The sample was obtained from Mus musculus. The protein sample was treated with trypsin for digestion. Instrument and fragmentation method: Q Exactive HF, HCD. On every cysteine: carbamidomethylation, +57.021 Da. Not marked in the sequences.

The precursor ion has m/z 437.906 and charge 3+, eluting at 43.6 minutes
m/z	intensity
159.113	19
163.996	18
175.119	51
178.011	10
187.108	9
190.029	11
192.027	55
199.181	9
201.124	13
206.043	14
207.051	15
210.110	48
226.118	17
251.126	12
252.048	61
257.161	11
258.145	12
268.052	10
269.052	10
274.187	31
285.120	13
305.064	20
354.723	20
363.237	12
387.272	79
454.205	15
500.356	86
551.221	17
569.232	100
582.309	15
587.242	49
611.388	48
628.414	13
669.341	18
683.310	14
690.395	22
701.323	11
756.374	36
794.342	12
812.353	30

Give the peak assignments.
175.119 y1, 274.187 y2, 387.272 y3, 500.356 y4, 628.414 y5, 363.237 y6++, 587.242 b5, 812.353 b7, 257.161 y2-NH3, 611.388 y5-NH3, 354.723 y6-NH3++, 454.205 b4-H2O, 569.232 b5-H2O, 285.120 b5-H2O++, 794.342 b7-H2O, 226.118 int(PQ)

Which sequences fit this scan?
  EGREDPQLLVR (0.99)